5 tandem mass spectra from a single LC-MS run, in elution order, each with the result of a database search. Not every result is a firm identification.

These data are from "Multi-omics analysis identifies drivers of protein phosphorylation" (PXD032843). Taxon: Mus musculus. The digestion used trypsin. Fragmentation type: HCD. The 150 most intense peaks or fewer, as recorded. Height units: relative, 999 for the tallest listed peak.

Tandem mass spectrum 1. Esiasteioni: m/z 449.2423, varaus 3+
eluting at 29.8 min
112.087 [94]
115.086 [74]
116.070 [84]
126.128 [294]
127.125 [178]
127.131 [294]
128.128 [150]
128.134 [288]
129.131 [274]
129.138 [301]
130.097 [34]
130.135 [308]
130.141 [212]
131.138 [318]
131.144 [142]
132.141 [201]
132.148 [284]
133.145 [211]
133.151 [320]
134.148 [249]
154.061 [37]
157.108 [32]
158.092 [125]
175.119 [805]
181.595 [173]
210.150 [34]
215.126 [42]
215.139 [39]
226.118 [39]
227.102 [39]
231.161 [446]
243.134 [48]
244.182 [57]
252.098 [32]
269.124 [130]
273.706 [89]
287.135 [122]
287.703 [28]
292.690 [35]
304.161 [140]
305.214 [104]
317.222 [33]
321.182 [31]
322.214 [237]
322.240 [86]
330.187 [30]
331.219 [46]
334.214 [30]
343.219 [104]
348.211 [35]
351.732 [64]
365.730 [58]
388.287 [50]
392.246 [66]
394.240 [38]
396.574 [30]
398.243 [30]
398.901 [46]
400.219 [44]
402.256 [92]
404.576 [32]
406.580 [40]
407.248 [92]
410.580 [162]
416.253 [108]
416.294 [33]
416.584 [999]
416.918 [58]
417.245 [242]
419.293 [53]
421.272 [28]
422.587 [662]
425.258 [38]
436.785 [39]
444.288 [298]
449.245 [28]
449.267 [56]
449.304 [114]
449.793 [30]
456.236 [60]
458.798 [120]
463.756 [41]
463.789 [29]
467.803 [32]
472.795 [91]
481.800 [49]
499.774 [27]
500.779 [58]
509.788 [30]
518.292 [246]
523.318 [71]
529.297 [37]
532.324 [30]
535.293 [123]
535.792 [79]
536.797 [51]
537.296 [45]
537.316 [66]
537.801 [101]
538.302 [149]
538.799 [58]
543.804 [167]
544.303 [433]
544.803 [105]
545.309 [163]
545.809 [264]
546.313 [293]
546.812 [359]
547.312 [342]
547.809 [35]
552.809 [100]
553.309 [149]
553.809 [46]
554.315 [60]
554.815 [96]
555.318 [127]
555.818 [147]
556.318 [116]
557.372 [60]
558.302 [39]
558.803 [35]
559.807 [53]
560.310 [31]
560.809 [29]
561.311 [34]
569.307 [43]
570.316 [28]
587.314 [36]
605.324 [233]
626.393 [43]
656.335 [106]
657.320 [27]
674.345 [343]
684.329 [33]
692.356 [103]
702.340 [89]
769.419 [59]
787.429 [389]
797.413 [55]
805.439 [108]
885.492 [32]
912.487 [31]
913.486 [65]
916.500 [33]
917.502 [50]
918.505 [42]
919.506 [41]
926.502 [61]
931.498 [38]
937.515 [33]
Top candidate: [TMTpro]-RLS[Phospho]STLER - very likely
Molecular formula: C47[13C]7H98N15[15N]2O20P
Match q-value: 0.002
Peak labels: 112.09 -> R-NH3 immonium | 126.13 -> reporter | 127.13 -> reporter | 127.13 -> reporter | 128.13 -> reporter | 128.13 -> reporter | 129.13 -> reporter | 129.14 -> reporter | 130.14 -> reporter | 130.14 -> reporter | 131.14 -> reporter | 131.14 -> reporter | 132.14 -> reporter | 132.15 -> reporter | 133.15 -> reporter | 133.15 -> reporter | 134.15 -> reporter | 157.11 -> y1-H2O | 158.09 -> y1-NH3 | 175.12 -> y1 | 231.16 -> b1²⁺ | 287.14 -> y2-NH3 | 287.70 -> b2²⁺ | 304.16 -> y2 | 305.21 -> whole tag | 322.21 -> b3-H3PO4²⁺ | 365.73 -> b4-H3PO4²⁺ | 400.22 -> y3-NH3 | 416.25 -> b5-H3PO4²⁺ | 416.58 -> prec-H3PO4³⁺ | 416.92 -> prec-H3PO4³⁺ iso1 | 417.25 -> y3 | 449.25 -> prec³⁺ | 456.24 -> b5-H2O²⁺ | 472.80 -> b6-H3PO4²⁺ | 518.29 -> y4 | 537.32 -> b7-H3PO4²⁺ | 557.37 -> b2-NH3 | 587.31 -> y5-H2O | 605.32 -> y5 | 674.35 -> y6-H3PO4 | 787.43 -> y7-H3PO4

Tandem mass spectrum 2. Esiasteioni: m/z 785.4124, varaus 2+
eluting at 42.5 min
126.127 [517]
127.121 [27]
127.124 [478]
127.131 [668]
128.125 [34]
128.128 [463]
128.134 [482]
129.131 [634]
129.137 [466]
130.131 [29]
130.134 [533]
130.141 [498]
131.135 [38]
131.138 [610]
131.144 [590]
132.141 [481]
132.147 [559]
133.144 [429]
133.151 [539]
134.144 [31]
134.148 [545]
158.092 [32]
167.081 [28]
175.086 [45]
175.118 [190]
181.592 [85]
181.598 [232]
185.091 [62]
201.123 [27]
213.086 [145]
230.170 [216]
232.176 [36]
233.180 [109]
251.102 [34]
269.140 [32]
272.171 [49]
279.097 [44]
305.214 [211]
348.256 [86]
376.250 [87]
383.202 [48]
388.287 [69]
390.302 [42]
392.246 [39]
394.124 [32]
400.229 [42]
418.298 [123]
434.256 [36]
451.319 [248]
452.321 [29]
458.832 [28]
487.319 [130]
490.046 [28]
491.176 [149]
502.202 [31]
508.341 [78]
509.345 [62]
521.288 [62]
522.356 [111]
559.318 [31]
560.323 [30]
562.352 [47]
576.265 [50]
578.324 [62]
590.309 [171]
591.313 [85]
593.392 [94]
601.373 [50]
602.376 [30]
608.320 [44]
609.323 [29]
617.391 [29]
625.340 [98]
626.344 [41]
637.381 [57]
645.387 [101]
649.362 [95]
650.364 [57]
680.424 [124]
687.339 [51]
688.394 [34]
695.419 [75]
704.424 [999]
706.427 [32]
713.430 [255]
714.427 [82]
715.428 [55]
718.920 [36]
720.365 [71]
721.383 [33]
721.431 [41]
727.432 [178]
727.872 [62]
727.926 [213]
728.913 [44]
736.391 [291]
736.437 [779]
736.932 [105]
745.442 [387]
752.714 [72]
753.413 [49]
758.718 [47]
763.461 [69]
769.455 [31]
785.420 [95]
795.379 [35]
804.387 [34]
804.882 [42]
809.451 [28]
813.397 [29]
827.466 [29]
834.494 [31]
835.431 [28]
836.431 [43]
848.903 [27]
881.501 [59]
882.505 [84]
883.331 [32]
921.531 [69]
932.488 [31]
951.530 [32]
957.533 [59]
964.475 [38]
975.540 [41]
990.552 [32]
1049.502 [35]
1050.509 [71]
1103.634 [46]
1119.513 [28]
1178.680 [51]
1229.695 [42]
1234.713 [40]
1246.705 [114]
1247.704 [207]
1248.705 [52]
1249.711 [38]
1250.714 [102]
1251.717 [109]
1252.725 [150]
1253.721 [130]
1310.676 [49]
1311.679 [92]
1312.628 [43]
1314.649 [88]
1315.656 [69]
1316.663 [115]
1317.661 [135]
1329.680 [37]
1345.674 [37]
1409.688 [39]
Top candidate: [TMTpro]-LS[Phospho]SAM[Oxidation]SAAK[TMTpro] - very likely; else [TMTpro]-LSS[Phospho]AM[Oxidation]SAAK[TMTpro] - long shot
These differ only in where the modification sits.
Molecular formula: C51[13C]14H115N12[15N]4O23PS
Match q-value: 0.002
Peak labels (best match): 126.13 -> reporter | 127.12 -> reporter | 127.12 -> reporter | 127.13 -> reporter | 128.13 -> reporter | 128.13 -> reporter | 128.13 -> reporter | 129.13 -> reporter | 129.14 -> reporter | 130.13 -> reporter | 130.13 -> reporter | 130.14 -> reporter | 131.14 -> reporter | 131.14 -> reporter | 131.14 -> reporter | 132.14 -> reporter | 132.15 -> reporter | 133.14 -> reporter | 133.15 -> reporter | 134.14 -> reporter | 134.15 -> reporter | 305.21 -> whole tag | 390.30 -> a1 | 418.30 -> b1 | 451.32 -> y1 | 452.32 -> y1 iso1 | 487.32 -> b2-H3PO4 | 522.36 -> y2 | 593.39 -> y3 | 645.39 -> b4-H3PO4 | 680.42 -> y4 | 753.41 -> prec-CH4SO²⁺ | 763.46 -> y5-CH4SO | 809.45 -> y5-H2O | 827.47 -> y5 | 834.49 -> y6-CH4SO | 921.53 -> y7-CH4SO | 1119.51 -> b8

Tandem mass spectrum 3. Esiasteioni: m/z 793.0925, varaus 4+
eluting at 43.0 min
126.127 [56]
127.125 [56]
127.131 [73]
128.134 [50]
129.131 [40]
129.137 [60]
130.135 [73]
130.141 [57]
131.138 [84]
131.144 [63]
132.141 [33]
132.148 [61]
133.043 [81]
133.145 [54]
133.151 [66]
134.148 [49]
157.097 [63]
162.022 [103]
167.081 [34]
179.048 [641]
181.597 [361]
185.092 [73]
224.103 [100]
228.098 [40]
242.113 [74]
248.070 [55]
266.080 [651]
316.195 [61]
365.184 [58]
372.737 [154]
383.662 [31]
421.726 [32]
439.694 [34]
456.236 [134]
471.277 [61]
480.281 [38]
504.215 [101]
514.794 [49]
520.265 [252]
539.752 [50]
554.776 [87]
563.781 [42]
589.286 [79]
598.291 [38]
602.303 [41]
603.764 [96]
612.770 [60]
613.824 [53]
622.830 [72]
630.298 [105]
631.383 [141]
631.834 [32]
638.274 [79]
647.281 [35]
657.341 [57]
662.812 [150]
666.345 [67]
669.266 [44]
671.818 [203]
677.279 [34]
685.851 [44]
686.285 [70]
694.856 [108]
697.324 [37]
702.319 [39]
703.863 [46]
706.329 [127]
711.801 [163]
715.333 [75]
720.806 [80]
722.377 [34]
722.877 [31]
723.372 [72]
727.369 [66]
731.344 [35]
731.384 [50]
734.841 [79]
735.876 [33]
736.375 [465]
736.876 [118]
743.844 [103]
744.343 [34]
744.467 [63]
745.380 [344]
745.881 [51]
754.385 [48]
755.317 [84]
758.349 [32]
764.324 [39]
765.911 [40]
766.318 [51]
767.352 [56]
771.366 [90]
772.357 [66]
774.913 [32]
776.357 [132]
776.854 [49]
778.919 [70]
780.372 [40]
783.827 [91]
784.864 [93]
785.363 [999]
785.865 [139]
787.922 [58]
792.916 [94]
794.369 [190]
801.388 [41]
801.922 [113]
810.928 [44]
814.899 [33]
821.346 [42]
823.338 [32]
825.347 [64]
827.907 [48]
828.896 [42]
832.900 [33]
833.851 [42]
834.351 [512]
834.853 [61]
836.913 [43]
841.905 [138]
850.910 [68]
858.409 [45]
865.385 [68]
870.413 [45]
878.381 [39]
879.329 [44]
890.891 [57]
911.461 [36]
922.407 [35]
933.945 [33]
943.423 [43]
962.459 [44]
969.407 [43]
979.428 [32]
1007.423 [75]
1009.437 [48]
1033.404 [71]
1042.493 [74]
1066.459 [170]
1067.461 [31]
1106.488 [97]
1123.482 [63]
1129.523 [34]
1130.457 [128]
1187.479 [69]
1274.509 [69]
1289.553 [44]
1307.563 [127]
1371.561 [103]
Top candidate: [TMTpro]-S[Phospho]RTLS[Phospho]QSSESGTLPSGPPGHTM[Oxidation]EVSC[Carbamidomethyl] - likely; else [TMTpro]-SRT[Phospho]LS[Phospho]QSSESGTLPSGPPGHTM[Oxidation]EVSC[Carbamidomethyl] - long shot
These differ only in where the modification sits.
Peak labels (best match): 126.13 -> reporter | 127.13 -> reporter | 127.13 -> reporter | 128.13 -> reporter | 129.13 -> reporter | 129.14 -> reporter | 130.14 -> reporter | 130.14 -> reporter | 131.14 -> reporter | 131.14 -> reporter | 132.14 -> reporter | 132.15 -> reporter | 133.04 -> C(cam) immonium | 133.15 -> reporter | 133.15 -> reporter | 134.15 -> reporter | 157.10 -> internal PS-CO | 167.08 -> internal PS-H2O | 179.05 -> y1 | 185.09 -> internal PS | 224.10 -> internal PSG-H2O | 242.11 -> internal PSG | 248.07 -> y2-H2O | 266.08 -> y2 | 316.20 -> b3-H3PO4²⁺ | 365.18 -> b3²⁺ | 372.74 -> b4-H3PO4²⁺ | 421.73 -> b4²⁺ | 456.24 -> b5-H3PO4²⁺ | 520.27 -> b6-H3PO4²⁺ | 563.78 -> b7-H3PO4²⁺ | 603.76 -> b7-H2O²⁺ | 612.77 -> b7²⁺ | 631.38 -> b3-H3PO4 | 647.28 -> b8-H2O²⁺ | 669.27 -> internal PGHTM[Oxidation]E | 671.82 -> b9-H3PO4²⁺ | 677.28 -> y13-H2O²⁺ | 686.29 -> y13²⁺ | 711.80 -> b9-H2O²⁺ | 715.33 -> b10-H3PO4²⁺ | 720.81 -> b9²⁺ | 743.84 -> b11-H3PO4²⁺ | 744.34 -> b11-H3PO4²⁺ iso1 | 744.47 -> b4-H3PO4 | 755.32 -> b10-H2O²⁺ | 764.32 -> b10²⁺ | 783.83 -> b11-H2O²⁺ | 834.35 -> b12-H2O²⁺ | 834.85 -> b12-H2O²⁺ iso1 | 850.91 -> b13-H3PO4²⁺ | 865.39 -> y17²⁺ | 879.33 -> y7 | 890.89 -> b13-H2O²⁺ | 911.46 -> b5-H3PO4 | 969.41 -> y9-CH4SO | 1009.44 -> b5 | 1033.40 -> y9 | 1066.46 -> y10-CH4SO | 1067.46 -> y10-CH4SO iso1 | 1123.48 -> y11-CH4SO | 1130.46 -> y10 | 1187.48 -> y11 | 1274.51 -> y12 | 1307.56 -> y13-CH4SO | 1371.56 -> y13

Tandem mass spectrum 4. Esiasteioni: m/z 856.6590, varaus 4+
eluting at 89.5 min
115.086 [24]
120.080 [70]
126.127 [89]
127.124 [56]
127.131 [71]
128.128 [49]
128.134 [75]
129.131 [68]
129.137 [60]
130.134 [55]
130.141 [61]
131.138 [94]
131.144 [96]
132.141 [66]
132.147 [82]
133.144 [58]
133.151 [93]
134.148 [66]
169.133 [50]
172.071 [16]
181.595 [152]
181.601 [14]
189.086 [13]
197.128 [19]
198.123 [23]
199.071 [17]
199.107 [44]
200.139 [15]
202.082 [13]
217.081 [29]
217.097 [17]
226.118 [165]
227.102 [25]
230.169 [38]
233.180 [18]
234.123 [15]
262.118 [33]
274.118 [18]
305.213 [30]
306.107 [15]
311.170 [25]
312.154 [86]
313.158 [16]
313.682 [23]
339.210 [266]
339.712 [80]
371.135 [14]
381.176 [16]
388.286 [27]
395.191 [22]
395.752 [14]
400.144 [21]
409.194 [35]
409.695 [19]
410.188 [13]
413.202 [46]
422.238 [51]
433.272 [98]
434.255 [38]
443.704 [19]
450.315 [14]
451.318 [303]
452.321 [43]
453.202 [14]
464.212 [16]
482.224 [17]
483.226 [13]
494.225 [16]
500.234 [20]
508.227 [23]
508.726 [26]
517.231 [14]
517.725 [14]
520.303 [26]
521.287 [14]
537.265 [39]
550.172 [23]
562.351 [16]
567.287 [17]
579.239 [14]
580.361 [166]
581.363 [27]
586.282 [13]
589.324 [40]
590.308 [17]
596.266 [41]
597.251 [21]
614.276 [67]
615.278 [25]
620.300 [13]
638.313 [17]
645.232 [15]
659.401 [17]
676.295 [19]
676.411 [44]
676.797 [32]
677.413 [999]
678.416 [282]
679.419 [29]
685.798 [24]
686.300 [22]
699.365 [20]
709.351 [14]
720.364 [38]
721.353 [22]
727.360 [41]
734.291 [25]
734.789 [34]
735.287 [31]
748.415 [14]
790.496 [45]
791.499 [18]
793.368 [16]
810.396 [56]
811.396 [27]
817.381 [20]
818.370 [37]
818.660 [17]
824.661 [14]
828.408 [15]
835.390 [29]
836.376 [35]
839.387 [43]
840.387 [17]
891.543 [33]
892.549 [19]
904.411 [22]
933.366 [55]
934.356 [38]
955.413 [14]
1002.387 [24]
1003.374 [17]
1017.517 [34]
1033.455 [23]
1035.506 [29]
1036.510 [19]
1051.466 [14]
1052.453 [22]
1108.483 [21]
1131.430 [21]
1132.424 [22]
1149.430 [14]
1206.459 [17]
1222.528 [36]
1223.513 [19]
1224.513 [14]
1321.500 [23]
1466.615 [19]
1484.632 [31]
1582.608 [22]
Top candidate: [TMTpro]-QSS[Phospho]MDSEGNFNPQPVDTSNITIPEK[TMTpro] - very likely; else [TMTpro]-QSSMDS[Phospho]EGNFNPQPVDTSNITIPEK[TMTpro] - long shot
These differ only in where the modification sits.
Molecular formula: C130[13C]14H230N33[15N]4O54PS
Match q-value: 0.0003
Peak labels (best match): 120.08 -> F immonium | 126.13 -> reporter | 127.12 -> reporter | 127.13 -> reporter | 128.13 -> reporter | 128.13 -> reporter | 129.13 -> reporter | 129.14 -> reporter | 130.13 -> reporter | 130.14 -> reporter | 131.14 -> reporter | 131.14 -> reporter | 132.14 -> reporter | 132.15 -> reporter | 133.14 -> reporter | 133.15 -> reporter | 134.15 -> reporter | 169.13 -> internal PV-CO | 172.07 -> internal GN | 189.09 -> internal TS | 197.13 -> internal PV | 198.12 -> internal PQ-CO | 199.07 -> internal SE-H2O | 199.11 -> internal PE-CO | 202.08 -> internal SN | 217.08 -> internal SE | 226.12 -> internal PQ | 227.10 -> internal PE | 234.12 -> internal NF-CO | 262.12 -> internal NF | 305.21 -> whole tag | 312.15 -> internal PVD | 313.16 -> internal PVD iso1 | 339.21 -> y3²⁺ | 339.71 -> y3²⁺ iso1 | 395.75 -> y4²⁺ | 413.20 -> internal PVDT | 422.24 -> internal PQPV | 433.27 -> b1 | 451.32 -> y1 | 452.32 -> y1 iso1 | 500.23 -> internal PVDTS | 520.30 -> b2 | 537.27 -> internal PQPVD | 562.35 -> y2-H2O | 580.36 -> y2 | 581.36 -> y2 iso1 | 589.32 -> b3-H3PO4 | 614.28 -> internal PVDTSN | 615.28 -> internal PVDTSN iso1 | 638.31 -> internal PQPVDT | 659.40 -> y3-H2O | 677.41 -> y3 | 678.42 -> y3 iso1 | 679.42 -> y3 iso2 | 720.36 -> b4-H3PO4 | 790.50 -> y4 | 791.50 -> y4 iso1 | 835.39 -> b5-H3PO4 | 891.54 -> y5 | 892.55 -> y5 iso1 | 933.37 -> b5 | 1002.39 -> b6-H2O | 1003.37 -> b6-NH3 | 1051.47 -> b7-H3PO4 | 1108.48 -> b8-H3PO4 | 1131.43 -> b7-H2O | 1132.42 -> b7-NH3 | 1206.46 -> b8 | 1222.53 -> b9-H3PO4

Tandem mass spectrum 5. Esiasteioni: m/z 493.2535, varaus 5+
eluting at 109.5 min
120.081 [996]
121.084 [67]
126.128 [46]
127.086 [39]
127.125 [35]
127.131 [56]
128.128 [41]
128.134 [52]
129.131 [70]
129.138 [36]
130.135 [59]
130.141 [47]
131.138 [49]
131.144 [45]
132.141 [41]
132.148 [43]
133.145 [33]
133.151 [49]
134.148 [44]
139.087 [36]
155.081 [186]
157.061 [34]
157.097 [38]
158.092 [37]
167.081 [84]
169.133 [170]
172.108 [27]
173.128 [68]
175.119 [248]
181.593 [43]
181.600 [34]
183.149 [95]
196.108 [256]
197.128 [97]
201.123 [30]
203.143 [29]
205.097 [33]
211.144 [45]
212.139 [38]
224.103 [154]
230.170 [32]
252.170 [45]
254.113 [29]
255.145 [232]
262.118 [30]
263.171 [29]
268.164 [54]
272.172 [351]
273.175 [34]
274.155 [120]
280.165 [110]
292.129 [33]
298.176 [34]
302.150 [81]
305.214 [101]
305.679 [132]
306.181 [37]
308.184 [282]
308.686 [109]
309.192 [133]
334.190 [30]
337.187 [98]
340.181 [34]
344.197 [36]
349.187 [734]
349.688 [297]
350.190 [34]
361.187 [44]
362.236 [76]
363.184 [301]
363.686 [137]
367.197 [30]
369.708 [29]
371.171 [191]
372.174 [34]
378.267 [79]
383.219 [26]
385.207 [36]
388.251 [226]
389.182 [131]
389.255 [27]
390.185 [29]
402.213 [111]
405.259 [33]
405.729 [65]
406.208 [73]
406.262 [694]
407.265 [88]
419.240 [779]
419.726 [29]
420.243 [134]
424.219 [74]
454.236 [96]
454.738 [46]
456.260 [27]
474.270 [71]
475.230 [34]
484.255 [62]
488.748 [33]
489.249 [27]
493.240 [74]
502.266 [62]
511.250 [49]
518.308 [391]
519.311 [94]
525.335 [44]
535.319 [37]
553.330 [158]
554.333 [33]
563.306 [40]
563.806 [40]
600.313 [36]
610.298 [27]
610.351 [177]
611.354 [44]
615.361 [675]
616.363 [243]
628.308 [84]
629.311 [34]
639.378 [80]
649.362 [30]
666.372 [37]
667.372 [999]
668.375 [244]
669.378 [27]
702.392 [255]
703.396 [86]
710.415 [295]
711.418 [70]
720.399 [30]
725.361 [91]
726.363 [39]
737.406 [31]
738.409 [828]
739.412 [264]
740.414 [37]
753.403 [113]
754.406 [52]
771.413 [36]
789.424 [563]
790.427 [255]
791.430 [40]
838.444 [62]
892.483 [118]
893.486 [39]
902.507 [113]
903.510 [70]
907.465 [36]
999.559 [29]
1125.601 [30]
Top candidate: [TMTpro]-TFGGAPGFSLGS[Phospho]PLSSPVFPR - very likely; else [TMTpro]-TFGGAPGFS[Phospho]LGSPLSSPVFPR - long shot
These differ only in where the modification sits.
Molecular formula: C105[13C]7H170N25[15N]2O33P
Peak labels (best match): 120.08 -> F immonium | 121.08 -> F immonium iso1 | 126.13 -> reporter | 127.09 -> internal PG-CO | 127.13 -> reporter | 127.13 -> reporter | 128.13 -> reporter | 128.13 -> reporter | 129.13 -> reporter | 129.14 -> reporter | 130.14 -> reporter | 130.14 -> reporter | 131.14 -> reporter | 131.14 -> reporter | 132.14 -> reporter | 132.15 -> reporter | 133.15 -> reporter | 133.15 -> reporter | 134.15 -> reporter | 155.08 -> internal PG | 158.09 -> y1-NH3 | 169.13 -> internal PV-CO | 173.13 -> internal SL-CO | 175.12 -> y1 | 183.15 -> internal PL-CO | 197.13 -> internal PV | 201.12 -> internal SL | 205.10 -> internal FG | 211.14 -> internal PL | 255.15 -> y2-NH3 | 262.12 -> internal FGG | 272.17 -> y2 | 273.18 -> y2 iso1 | 280.17 -> internal PLS-H2O | 292.13 -> internal GFS | 298.18 -> internal PLS | 302.15 -> internal PGF | 305.21 -> whole tag | 308.18 -> y5²⁺ | 308.69 -> y5²⁺ iso1 | 344.20 -> internal PVF | 378.27 -> a1 | 385.21 -> internal PLSS | 389.18 -> internal PGFS | 390.19 -> internal PGFS iso1 | 402.21 -> y3-NH3 | 406.26 -> b1 | 407.27 -> b1 iso1 | 419.24 -> y3 | 420.24 -> y3 iso1 | 502.27 -> internal PGFSL | 518.31 -> y4 | 519.31 -> y4 iso1 | 525.34 -> a2 | 535.32 -> b2-H2O | 553.33 -> b2 | 554.33 -> b2 iso1 | 563.31 -> y11-H3PO4²⁺ | 563.81 -> y11-H3PO4²⁺ iso1 | 610.35 -> b3 | 611.35 -> b3 iso1 | 615.36 -> y5 | 616.36 -> y5 iso1 | 639.38 -> a4 | 649.36 -> b4-H2O | 667.37 -> b4 | 668.38 -> b4 iso1 | 669.38 -> b4 iso2 | 702.39 -> y6 | 703.40 -> y6 iso1 | 710.42 -> a5 | 711.42 -> a5 iso1 | 720.40 -> b5-H2O | 738.41 -> b5 | 739.41 -> b5 iso1 | 740.41 -> b5 iso2 | 771.41 -> y7-H2O | 789.42 -> y7 | 790.43 -> y7 iso1 | 791.43 -> y7 iso2 | 892.48 -> b7 | 893.49 -> b7 iso1 | 902.51 -> y8 | 903.51 -> y8 iso1 | 999.56 -> y9 | 1125.60 -> y11-H3PO4